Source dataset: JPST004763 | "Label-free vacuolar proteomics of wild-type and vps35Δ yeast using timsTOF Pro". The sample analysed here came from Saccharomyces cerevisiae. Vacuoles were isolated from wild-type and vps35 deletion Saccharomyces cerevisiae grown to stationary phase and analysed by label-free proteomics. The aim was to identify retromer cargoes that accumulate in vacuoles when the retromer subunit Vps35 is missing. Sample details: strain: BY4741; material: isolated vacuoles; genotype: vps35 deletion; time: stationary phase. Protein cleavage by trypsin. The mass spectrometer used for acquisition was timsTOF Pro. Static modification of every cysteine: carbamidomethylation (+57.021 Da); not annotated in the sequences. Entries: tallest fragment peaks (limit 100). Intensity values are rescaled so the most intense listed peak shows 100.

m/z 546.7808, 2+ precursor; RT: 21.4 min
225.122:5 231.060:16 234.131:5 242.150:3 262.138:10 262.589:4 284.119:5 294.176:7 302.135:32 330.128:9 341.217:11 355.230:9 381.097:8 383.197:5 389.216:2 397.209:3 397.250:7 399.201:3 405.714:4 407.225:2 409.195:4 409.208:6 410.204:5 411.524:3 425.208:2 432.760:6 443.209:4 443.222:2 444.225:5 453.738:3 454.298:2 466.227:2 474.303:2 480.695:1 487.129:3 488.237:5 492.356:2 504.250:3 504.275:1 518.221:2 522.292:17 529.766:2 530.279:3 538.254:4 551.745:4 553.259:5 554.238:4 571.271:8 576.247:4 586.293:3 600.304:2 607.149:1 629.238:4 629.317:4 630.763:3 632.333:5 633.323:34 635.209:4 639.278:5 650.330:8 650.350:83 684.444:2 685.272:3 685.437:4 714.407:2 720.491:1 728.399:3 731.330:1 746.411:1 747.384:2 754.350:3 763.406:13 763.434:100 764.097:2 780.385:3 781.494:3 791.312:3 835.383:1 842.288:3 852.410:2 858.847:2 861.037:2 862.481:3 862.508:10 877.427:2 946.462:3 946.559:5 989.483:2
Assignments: 262.138: y2, 409.208: y3, 522.292: y4, 650.350: y5, 763.434: y6, 862.508: y7, 231.060: b2, 330.128: b3, 443.209: b4, 571.271: b5, 946.462: b8, 504.275: y4-H2O, 632.333: y5-H2O, 633.323: y5-NH3, 746.411: y6-NH3, 425.208: b4-H2O, 553.259: b5-H2O, 554.238: b5-NH3, 302.135: a3, 242.150: int. LQ, 341.217: int. VLQ, 389.216: int. QLF, 454.298: int. VLQL
Potential peptides: {"DDVLQLFDK": "confident, 99%"}
Mods: none; Matched intensity: 61%; Bond coverage: 7 of 8; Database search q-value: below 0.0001; Source protein: GTPase-activating protein BEM3 (BEM3, P32873); Location: 664-672; Order not shown by the fragments: none